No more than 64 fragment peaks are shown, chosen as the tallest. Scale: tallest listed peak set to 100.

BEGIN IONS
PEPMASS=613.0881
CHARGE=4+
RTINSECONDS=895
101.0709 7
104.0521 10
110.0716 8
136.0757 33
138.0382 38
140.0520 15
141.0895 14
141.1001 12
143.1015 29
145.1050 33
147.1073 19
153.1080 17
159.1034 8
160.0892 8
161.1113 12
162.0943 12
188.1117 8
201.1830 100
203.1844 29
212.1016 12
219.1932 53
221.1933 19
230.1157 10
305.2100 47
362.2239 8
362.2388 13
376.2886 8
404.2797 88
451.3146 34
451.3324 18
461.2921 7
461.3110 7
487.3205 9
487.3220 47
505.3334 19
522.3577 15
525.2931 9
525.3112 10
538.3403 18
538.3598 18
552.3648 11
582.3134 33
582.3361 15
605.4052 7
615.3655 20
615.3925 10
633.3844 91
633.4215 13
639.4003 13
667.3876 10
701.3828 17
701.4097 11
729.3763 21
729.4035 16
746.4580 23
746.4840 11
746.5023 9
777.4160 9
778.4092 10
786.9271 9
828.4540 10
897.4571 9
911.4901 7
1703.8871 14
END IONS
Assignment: (itraq8)-VTQIMNDK(itraq8)DEESK(itraq8), probability 0.99
Modified residues: an iTRAQ 8-plex tag on the N-terminus, an iTRAQ 8-plex tag on K8 and an iTRAQ 8-plex tag on K13 | Mass error: -2.7 ppm | Share of listed intensity explained: 29% | Protein match: Elongation factor Tu (Ahy_B03g068713, A0A445AB33) | Protein's organism: Arachis hypogaea | Neutral mass: 2448.323 Da | Stretches of unproven order: N6-E10
What each peak is: y1 = 451.3146; y2 = 538.3598; y3 = 667.3876; y8++ = 786.9271; y9 = 1703.8871; b1 = 404.2797; b2 = 505.3334; b3 = 633.3844; b4 = 746.4840; y8-NH3++ = 778.4092; b2-H2O = 487.3205; b3-H2O = 615.3655; a1 = 376.2886; a3 = 605.4052; NDK(itraq8)D internal = 777.4160; Imm-Q = 101.0709; Imm-M = 104.0521

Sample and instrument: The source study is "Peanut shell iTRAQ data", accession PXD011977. The sample was prepared from Arachis hypogaea. The digest was prepared with trypsin. Analysis was carried out on TripleTOF 5600.